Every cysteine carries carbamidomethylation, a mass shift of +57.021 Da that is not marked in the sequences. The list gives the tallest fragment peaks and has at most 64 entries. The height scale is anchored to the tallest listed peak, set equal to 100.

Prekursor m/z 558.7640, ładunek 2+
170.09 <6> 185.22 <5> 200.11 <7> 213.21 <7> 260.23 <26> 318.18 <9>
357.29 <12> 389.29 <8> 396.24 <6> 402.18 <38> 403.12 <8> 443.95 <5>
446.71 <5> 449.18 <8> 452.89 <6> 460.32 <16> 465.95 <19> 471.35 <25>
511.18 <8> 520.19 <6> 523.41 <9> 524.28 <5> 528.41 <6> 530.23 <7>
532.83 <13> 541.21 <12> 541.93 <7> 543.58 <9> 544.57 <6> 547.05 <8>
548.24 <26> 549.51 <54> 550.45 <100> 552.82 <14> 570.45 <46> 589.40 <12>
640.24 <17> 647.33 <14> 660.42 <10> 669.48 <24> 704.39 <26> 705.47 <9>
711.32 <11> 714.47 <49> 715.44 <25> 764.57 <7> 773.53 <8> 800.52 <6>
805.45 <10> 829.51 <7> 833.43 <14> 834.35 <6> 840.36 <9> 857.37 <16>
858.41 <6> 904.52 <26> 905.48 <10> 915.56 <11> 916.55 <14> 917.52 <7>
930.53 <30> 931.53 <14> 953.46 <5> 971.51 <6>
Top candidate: WPEDEAELK
Estimated confidence: 99%
Modifications: none; Mass error: -0.1 ppm; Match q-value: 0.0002; Neutral mass: 1115.513 Da; Residues whose order the peaks leave open: L8-K9
Peak assignments: 260.23 [y2], 389.29 [y3], 396.24 [b3-NH3], 460.32 [y4], 465.95 [y8++], 549.51 [p-H2O++], 589.40 [y5], 704.39 [y6], 705.47 [y6 isotope], 833.43 [y7], 834.35 [y7 isotope], 857.37 [b7], 858.41 [b7 isotope], 930.53 [y8], 931.53 [y8 isotope], 953.46 [b8-NH3]

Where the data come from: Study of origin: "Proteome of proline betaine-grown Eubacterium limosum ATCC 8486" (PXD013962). The sample was sourced from Eubacterium limosum. The sample was digested using trypsin. Recorded on Orbitrap Fusion. The fragment scans are low resolution (about ±0.5 m/z).